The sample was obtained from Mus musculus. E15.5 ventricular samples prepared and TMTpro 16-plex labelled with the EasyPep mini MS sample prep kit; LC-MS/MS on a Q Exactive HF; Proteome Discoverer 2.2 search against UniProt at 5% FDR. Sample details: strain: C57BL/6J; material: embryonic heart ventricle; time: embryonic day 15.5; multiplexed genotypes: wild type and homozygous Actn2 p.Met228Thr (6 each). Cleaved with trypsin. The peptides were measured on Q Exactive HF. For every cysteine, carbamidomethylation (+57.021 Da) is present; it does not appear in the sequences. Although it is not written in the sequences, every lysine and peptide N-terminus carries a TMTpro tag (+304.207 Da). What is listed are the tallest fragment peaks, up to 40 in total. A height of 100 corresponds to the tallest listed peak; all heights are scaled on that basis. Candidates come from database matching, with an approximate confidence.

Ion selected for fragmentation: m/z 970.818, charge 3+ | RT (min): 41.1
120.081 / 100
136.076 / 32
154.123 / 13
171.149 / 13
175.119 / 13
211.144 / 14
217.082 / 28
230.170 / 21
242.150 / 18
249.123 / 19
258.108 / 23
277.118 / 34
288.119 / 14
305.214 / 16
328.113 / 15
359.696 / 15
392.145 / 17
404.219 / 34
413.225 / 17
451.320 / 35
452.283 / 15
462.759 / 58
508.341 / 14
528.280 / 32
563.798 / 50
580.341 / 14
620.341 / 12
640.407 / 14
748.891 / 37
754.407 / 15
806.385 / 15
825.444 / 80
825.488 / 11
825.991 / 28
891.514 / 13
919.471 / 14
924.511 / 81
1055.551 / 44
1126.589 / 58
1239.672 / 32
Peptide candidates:
#1 FQSSAVMALQEASEAYLVGLFEDT: probable, 90%
PTMs: only the fixed ones; Molecular formula: C124[13C]7H201N27[15N]2O43S; Share of listed intensity explained: 57%; Backbone bonds with an ion: 8 of 23; Measured neutral mass: 2909.432 Da; Termini: one end was not made by the enzyme
Peak identities: 120.081 [immonium F] | 924.511 [b6] | 825.444 [b5] | 1126.589 [b8] | 1055.551 [b7] | 277.118 [int. FE] | 1239.672 [b9] | 136.076 [immonium Y] | 217.082 [y2-18] | 258.108 [int. QE] | 249.123 [int. FE-28] | 242.150 [int. LQ] | 392.145 [int. FED] | 305.214 [cleaved tag] | 754.407 [b4] | 452.283 [b1] | 288.119 [int. EAS] | 580.341 [b2]